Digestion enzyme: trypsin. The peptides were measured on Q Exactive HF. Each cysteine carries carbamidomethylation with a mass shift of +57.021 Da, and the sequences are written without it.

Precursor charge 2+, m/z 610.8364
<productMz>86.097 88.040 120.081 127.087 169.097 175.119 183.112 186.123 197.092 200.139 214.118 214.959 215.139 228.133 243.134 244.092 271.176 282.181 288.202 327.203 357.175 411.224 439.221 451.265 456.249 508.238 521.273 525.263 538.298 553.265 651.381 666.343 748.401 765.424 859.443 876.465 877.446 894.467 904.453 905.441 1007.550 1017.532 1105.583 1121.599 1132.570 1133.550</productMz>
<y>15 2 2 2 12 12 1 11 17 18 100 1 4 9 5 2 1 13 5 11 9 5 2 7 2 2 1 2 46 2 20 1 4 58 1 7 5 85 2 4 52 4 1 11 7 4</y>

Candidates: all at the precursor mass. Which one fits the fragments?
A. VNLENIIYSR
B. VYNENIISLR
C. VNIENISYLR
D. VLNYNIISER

The answer is C. In terms of matched b and y ions, the counts are 10 for A, 3 for B, 12 for C and 4 for D.

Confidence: almost certain
Marked peaks: 86.10 (imm. L/I), 175.12 (y1), 186.12 (a2), 197.09 (b2-NH3), 200.14 (int. NI-CO), 214.12 (b2), 215.14 (int. IE-CO), 228.13 (int. NI), 243.13 (int. IE), 244.09 (int. EN), 271.18 (y2-NH3), 288.20 (y2), 327.20 (b3), 357.18 (int. NIE), 439.22 (b4-NH3), 451.27 (y3), 456.25 (b4), 521.27 (y4-NH3), 538.30 (y4), 553.27 (b5-NH3), 651.38 (y5), 666.34 (b6-NH3), 748.40 (y6-NH3), 765.42 (y6), 876.47 (y7-H2O), 877.45 (y7-NH3), 894.47 (y7), 1007.55 (y8), 1121.60 (y9)